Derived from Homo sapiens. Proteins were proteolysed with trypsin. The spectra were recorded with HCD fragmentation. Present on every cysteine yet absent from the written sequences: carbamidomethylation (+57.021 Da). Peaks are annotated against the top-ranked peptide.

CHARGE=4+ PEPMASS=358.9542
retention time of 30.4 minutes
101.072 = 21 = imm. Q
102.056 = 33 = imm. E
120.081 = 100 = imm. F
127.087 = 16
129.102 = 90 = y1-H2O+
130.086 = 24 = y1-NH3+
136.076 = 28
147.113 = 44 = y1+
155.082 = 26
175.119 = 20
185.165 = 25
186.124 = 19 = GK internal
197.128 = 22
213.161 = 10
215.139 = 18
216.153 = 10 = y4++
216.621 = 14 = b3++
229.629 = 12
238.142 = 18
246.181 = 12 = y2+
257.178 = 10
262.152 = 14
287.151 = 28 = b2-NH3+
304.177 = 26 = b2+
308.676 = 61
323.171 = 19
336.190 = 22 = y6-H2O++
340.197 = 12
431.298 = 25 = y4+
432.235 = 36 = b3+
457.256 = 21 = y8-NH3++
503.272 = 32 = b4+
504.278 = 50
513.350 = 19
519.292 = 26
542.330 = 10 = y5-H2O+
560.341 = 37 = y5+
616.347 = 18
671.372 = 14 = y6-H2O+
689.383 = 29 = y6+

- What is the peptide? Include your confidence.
  FRQAQLEEGKVK
Assignment confidence: 99%

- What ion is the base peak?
  m/z 120.081 is assigned as imm. F, that is, the immonium ion of phenylalanine.

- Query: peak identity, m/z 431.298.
  Identity of m/z 431.298: y4+ - the last 4 residues (GKVK), charge 1+.